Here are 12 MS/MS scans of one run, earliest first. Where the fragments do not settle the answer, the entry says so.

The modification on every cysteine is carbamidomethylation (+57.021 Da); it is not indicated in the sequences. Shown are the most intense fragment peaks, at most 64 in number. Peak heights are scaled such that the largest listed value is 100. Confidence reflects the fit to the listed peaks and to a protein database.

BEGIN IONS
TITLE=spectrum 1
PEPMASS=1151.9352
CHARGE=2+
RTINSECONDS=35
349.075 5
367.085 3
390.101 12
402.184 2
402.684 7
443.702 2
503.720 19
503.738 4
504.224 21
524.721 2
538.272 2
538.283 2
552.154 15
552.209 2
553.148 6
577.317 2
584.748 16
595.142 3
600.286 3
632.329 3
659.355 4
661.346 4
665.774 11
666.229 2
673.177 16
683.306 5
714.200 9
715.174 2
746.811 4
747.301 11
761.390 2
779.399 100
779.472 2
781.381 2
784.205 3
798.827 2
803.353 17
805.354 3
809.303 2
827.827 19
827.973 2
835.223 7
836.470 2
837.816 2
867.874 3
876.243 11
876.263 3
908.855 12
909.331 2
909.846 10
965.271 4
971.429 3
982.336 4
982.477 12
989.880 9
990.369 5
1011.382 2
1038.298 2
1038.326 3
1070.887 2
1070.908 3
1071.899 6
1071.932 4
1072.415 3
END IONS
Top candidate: no confident match

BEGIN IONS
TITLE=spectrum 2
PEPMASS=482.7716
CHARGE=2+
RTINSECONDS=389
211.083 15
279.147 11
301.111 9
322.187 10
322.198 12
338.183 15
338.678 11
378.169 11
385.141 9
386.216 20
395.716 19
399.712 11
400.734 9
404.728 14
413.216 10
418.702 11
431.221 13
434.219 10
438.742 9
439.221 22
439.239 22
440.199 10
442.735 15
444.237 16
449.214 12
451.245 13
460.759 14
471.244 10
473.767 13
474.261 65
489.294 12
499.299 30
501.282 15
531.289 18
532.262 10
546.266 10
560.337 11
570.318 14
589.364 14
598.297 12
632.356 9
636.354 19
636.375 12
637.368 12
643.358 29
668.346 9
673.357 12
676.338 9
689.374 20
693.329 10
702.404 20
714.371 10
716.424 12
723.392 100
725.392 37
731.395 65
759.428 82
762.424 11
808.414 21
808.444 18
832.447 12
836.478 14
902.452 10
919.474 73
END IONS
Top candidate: QLSHLNPR
How sure: 0.90
Peak annotations: b(6)-H2O++ 338.183, b(6)-NH3++ 338.678, y(3) 386.216, b(7)++ 395.716, b(4)-NH3 449.214, prec-H2O++ 473.767, prec-NH3++ 474.261, y(4) 499.299, y(5) 636.354, b(6)-NH3 676.338, y(6) 723.392, y(7) 836.478

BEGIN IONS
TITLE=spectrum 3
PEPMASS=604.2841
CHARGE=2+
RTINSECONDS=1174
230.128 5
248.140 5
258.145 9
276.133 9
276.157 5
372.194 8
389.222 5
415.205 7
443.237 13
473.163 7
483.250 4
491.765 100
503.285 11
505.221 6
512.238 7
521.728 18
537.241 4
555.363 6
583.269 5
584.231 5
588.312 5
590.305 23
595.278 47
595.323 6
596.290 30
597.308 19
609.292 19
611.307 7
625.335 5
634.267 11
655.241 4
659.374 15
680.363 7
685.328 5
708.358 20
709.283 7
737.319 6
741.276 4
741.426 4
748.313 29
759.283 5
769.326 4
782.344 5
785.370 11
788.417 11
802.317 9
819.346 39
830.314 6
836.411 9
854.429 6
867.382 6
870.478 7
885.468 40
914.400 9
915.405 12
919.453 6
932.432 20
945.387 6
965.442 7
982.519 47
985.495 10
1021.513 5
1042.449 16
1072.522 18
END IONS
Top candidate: QFLANENDKE
How sure: 0.98
Peak annotations: a(2) 248.140, y(2)-H2O 258.145, b(2) 276.133, y(2) 276.157, b(3)-NH3 372.194, b(3) 389.222, b(4)-NH3 443.237, internal NEND 473.163, y(4) 505.221, prec-H2O++ 595.278, y(5) 634.267, b(6)-H2O 685.328, y(6) 748.313, y(7)-NH3 802.317, y(7) 819.346, b(8)-H2O 914.400, y(8)-NH3 915.405, y(8) 932.432

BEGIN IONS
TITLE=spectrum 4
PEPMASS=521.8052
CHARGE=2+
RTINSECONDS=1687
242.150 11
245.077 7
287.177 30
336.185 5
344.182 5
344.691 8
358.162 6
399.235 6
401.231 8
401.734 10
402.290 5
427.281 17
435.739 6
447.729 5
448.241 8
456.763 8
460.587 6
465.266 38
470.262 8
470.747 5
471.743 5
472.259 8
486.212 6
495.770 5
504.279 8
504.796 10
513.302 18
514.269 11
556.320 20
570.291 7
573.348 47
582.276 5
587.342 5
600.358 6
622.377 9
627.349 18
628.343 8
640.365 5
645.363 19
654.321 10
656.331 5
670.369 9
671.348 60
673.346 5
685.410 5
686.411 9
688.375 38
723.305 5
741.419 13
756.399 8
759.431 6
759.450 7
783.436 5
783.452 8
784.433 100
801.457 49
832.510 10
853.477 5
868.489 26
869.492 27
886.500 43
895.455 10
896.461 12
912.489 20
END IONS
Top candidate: LQIDELRR
How sure: 0.80
Other possibilities: something else 0.20
Peak annotations: b(2) 242.150, internal DE 245.077, y(4)++ 287.177, y(5)++ 344.691, internal IDE 358.162, internal ELR 399.235, y(6)++ 401.231, y(3)-NH3 427.281, y(7)++ 465.266, b(4) 470.262, y(4)-NH3 556.320, y(4) 573.348, b(5)-NH3 582.276, y(5)-H2O 670.369, y(5)-NH3 671.348, y(5) 688.375, y(6)-H2O 783.452, y(6)-NH3 784.433, y(6) 801.457, b(7) 868.489, b(7) iso1 869.492, y(7)-NH3 912.489

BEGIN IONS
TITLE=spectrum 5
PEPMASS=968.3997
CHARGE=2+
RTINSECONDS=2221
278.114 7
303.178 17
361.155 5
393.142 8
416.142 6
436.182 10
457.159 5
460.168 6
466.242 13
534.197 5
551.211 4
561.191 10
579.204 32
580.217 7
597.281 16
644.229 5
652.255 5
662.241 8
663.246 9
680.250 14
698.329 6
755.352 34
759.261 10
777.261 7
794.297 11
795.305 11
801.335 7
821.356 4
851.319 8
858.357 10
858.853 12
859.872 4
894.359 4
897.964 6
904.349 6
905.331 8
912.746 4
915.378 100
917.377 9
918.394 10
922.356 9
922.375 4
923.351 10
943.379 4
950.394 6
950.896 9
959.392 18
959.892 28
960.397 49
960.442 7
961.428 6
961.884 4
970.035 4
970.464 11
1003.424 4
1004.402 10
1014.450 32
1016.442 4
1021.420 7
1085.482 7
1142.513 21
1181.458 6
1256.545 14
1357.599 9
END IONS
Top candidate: not identified

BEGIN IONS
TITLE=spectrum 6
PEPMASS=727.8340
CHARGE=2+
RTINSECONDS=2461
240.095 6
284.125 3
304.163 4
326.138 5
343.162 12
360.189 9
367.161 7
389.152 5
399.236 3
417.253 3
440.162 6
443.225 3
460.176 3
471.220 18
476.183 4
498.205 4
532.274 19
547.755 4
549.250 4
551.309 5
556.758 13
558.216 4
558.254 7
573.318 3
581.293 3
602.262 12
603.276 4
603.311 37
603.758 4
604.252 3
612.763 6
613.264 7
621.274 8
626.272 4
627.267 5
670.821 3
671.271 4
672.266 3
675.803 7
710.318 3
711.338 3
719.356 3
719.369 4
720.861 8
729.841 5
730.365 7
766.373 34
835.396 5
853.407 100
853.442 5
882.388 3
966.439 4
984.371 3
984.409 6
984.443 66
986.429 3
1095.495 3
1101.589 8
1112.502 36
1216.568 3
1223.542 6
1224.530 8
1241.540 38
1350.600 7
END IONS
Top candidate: NVEQM[Oxidation]SFADIER
How sure: 0.98
Peak annotations: y(2) 304.163, b(3)-NH3 326.138, b(3) 343.162, y(3)-H2O 399.236, y(3) 417.253, a(4) 443.225, b(4) 471.220, y(4) 532.274, y(9)-H2O++ 547.755, y(9)++ 556.758, y(5) 603.311, y(10)-NH3++ 612.763, y(10)-NH3++ iso1 613.264, y(10)++ 621.274, y(11)++ 670.821, y(8)-H2O 966.439, y(8) 984.443, y(9)-NH3 1095.495, y(9) 1112.502, y(10)-H2O 1223.542, y(10)-NH3 1224.530, y(10) 1241.540

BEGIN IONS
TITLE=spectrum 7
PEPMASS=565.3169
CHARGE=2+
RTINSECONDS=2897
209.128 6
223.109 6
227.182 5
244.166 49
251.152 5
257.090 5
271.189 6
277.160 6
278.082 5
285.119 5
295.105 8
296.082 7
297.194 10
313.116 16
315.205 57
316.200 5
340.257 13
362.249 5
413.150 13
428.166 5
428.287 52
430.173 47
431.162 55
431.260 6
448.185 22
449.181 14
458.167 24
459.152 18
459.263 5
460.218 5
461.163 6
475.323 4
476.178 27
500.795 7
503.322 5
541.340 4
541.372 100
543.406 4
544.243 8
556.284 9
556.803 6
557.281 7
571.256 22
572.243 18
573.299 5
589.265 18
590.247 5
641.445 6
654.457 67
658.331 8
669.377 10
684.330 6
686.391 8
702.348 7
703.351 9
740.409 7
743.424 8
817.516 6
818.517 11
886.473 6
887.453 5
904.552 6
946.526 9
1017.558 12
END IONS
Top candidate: not identified

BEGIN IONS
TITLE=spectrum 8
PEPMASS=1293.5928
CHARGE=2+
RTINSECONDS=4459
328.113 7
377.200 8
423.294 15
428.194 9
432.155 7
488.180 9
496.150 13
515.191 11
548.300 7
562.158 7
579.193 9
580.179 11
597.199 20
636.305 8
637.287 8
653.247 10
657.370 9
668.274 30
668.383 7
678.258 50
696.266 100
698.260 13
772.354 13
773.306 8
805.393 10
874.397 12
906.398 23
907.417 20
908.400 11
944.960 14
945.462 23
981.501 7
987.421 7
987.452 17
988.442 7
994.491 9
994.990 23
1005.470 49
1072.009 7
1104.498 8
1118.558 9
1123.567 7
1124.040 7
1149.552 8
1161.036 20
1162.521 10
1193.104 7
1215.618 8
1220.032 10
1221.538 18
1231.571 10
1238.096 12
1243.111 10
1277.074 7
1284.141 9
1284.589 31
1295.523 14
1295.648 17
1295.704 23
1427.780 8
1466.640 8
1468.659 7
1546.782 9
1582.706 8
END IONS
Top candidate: TYGCDVPLVLM[Oxidation]NSFNTHDETEK
How sure: 0.70
Other possibilities: something else 0.30
Peak annotations: y(3) 377.200, internal PLVL 423.294, internal GCDV 432.155, internal YGCD 496.150, b(5)-H2O 579.193, b(5) 597.199, a(6) 668.274, b(6)-H2O 678.258, b(6) 696.266, b(8) 906.398, b(9)-H2O 987.452, b(9) 1005.470, b(10) 1118.558, prec-H2O++ 1284.589, b(13) 1466.640

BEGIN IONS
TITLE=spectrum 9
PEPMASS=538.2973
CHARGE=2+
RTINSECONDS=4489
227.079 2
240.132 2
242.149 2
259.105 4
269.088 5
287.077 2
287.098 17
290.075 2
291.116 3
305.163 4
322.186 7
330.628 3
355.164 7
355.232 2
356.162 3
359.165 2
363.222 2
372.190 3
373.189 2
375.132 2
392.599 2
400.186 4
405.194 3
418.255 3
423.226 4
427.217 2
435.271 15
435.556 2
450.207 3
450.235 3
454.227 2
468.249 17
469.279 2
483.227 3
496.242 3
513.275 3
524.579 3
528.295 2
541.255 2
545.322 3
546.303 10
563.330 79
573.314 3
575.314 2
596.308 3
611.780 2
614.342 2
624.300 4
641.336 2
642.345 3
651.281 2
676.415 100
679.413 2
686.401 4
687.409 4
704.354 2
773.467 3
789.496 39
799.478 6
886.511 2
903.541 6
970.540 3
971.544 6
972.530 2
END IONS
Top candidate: [Acetyl]-M[Oxidation]LPLQLFR
How sure: 0.45
Other possibilities: something else 0.55
Peak annotations: internal LQ 242.149, y(2)-NH3 305.163, y(2) 322.186, internal LQL 355.232, b(3) 400.186, y(3) 435.271, b(4) 513.275, y(4)-H2O 545.322, y(4)-NH3 546.303, y(4) 563.330, b(5)-NH3 624.300, b(5) 641.336, y(5) 676.415, y(6) 773.467

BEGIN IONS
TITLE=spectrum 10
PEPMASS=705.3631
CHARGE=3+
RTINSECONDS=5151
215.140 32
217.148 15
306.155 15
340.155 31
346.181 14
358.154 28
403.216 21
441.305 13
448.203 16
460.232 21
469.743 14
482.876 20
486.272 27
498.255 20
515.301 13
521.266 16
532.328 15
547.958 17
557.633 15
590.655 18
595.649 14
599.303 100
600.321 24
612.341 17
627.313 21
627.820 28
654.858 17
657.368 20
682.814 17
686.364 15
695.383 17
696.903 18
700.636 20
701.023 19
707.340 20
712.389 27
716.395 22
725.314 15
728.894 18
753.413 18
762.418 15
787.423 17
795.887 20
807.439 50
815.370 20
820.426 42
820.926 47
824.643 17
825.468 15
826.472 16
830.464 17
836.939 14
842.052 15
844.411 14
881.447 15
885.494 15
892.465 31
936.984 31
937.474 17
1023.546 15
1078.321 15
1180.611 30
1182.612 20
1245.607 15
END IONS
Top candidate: unassigned

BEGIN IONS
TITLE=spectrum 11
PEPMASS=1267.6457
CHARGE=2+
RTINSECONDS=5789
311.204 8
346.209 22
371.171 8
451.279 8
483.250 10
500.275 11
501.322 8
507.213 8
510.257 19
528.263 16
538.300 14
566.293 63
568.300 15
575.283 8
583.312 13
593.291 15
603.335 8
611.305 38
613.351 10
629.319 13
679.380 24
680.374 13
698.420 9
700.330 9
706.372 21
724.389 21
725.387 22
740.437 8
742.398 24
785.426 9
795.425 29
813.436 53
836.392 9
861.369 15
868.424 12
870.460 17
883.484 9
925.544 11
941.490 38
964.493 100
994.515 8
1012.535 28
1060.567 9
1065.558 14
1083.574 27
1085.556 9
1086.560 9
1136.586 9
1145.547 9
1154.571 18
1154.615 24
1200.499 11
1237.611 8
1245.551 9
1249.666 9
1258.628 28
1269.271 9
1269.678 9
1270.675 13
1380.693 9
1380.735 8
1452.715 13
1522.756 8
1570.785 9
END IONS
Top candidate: ESGLLVLTGAAAALDATPGM[Oxidation]IGYGAAK
How sure: 0.50
Other possibilities: something else 0.50
Peak annotations: y(4) 346.209, b(5) 500.275, y(6) 566.293, y(7) 679.380, y(23)-H2O++ 1065.558, y(14) 1380.693, y(16) 1522.756

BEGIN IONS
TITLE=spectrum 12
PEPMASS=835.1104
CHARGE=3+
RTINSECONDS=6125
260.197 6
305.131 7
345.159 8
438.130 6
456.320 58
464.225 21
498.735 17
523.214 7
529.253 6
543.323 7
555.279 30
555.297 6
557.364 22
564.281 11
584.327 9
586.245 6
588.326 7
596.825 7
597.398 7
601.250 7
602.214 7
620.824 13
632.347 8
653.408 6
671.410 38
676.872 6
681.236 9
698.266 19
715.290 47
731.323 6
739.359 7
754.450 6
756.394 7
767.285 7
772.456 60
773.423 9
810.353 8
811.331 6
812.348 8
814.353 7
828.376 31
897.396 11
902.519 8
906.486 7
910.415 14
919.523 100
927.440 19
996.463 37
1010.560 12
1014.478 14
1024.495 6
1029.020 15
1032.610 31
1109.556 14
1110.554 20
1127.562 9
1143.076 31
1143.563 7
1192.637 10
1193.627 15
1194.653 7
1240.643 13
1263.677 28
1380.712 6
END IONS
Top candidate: no reliable match

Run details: The sample was obtained from Adineta vaga. Proteolysis was carried out with trypsin. What were the spectra measured on? timsTOF Pro.